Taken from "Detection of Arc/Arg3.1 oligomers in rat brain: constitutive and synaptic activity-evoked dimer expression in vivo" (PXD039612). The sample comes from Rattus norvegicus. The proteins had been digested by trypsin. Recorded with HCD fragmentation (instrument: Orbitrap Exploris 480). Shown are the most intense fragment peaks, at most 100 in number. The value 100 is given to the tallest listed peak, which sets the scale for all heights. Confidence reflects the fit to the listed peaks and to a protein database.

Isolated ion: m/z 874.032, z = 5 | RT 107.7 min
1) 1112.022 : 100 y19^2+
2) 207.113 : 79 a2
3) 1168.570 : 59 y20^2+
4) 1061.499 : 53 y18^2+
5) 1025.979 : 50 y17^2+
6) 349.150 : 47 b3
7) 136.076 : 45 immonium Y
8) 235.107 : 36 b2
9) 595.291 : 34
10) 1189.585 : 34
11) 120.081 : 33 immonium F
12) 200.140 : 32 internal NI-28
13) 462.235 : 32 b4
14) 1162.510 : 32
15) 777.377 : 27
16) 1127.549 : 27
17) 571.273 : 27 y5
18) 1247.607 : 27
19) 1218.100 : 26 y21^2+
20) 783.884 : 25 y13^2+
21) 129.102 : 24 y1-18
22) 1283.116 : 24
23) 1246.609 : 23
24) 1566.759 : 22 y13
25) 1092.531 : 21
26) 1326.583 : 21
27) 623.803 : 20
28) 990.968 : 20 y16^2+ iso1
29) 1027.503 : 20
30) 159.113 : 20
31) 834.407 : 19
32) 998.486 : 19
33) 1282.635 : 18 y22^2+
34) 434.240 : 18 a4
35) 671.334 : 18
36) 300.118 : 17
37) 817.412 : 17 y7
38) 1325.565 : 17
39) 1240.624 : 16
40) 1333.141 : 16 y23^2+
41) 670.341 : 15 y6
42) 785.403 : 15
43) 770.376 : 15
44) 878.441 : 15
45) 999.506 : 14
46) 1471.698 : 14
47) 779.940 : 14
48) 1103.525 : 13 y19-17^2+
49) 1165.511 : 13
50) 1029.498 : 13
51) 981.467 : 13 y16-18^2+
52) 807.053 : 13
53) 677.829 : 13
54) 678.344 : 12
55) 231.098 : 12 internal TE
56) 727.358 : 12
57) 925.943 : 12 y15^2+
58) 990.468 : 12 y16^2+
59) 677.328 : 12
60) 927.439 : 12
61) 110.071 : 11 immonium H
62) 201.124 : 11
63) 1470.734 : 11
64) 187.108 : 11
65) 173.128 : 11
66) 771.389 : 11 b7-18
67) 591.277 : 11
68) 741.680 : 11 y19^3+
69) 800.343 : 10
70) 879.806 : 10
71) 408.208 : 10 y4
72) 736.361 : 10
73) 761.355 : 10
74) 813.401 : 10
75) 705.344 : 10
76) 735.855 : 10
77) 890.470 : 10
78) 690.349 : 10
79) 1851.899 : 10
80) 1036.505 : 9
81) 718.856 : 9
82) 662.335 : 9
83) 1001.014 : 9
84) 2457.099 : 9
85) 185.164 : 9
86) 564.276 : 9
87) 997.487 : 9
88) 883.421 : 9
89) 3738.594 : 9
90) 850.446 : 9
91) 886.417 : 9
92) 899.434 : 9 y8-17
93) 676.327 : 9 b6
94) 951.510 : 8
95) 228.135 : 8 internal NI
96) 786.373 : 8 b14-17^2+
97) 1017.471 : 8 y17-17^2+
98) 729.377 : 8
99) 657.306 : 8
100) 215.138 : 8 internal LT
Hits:
1. SFNIVDIKPANMEELTEVITAAEFHPHQC[Propionamide]NVFVYSSSK, 35%